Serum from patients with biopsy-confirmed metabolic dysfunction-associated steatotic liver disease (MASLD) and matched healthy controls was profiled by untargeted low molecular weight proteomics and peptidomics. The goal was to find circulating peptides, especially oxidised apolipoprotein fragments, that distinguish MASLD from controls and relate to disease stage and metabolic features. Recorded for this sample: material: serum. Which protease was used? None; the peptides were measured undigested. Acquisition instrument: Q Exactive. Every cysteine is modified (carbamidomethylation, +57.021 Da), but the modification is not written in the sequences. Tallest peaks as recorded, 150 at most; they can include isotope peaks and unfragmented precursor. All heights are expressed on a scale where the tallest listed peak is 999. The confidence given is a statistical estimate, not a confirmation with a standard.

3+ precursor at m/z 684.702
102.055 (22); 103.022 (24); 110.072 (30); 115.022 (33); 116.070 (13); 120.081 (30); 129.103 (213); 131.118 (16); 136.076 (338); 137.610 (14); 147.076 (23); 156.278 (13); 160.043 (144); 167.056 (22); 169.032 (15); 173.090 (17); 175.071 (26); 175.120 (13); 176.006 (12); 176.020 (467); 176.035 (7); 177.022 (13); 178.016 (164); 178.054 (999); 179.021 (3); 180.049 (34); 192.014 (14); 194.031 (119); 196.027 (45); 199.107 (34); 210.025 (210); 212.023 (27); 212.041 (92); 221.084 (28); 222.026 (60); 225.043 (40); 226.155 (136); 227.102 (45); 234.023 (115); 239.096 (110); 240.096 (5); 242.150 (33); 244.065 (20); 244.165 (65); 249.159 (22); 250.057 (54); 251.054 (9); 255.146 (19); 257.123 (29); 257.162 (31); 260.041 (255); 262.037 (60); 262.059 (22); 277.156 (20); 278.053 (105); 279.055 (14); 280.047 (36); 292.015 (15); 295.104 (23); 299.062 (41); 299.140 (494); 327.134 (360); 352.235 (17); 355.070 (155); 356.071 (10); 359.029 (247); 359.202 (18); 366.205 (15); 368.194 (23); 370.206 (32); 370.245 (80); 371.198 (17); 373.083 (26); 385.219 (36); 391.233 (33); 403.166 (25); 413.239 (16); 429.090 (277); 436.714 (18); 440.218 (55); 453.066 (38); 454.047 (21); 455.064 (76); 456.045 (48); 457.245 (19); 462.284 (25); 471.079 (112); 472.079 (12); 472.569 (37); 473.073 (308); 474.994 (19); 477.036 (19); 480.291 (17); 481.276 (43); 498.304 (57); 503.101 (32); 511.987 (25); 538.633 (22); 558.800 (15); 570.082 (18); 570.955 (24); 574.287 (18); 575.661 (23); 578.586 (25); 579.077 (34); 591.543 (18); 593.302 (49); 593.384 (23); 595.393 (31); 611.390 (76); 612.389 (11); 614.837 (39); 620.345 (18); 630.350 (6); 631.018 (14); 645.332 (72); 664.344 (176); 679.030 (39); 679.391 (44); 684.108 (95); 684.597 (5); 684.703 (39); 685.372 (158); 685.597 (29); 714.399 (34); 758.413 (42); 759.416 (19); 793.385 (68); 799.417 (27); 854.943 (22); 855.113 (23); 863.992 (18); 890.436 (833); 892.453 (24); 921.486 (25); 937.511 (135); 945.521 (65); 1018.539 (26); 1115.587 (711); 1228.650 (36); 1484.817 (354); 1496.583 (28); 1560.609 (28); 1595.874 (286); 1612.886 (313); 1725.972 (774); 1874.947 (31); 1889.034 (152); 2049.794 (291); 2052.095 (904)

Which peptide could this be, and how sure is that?
YYLQGAKIPKPEASFSPR (0.99)

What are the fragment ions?
102.055 (immonium E), 120.081 (immonium F), 136.076 (immonium Y), 175.120 (y1), 199.107 (PE-28 internal), 226.155 (PK internal), 227.102 (PE internal), 242.150 (LQ internal), 249.159 (YL-28 internal), 255.146 (y2-17), 257.123 (QGA internal), 257.162 (GAK internal), 277.156 (YL internal), 299.140 (a2), 327.134 (b2), 359.202 (y3), 370.206 (LQGA internal), 370.245 (GAKI internal), 385.219 (QGAK internal), 436.714 (y8-18^2), 440.218 (b3), 593.302 (y5), 614.837 (y11^2), 630.350 (b11^2), 664.344 (y6), 679.030 (parent-17^3), 684.703 (parent^3), 714.399 (y13^2), 793.385 (y7), 890.436 (y8), 937.511 (b8), 1018.539 (y9), 1115.587 (y10), 1228.650 (y11), 1484.817 (y14), 1595.874 (y15-17), 1612.886 (y15), 1725.972 (y16), 1889.034 (y17), 2052.095 (parent)

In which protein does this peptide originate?
Inter-alpha-trypsin inhibitor heavy chain H4 (ITIH4, Q14624), residues 627 to 644.

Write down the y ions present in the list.
y1, y3, y5, y6, y7, y8, y9, y10, y11, y13, y14, y15, y16 and y17.

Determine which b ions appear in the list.
b2, b3, b8 and b11.

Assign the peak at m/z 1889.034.
m/z 1889.034: y17, the last 17 residues (YLQGAKIPKPEASFSPR), charge 1+.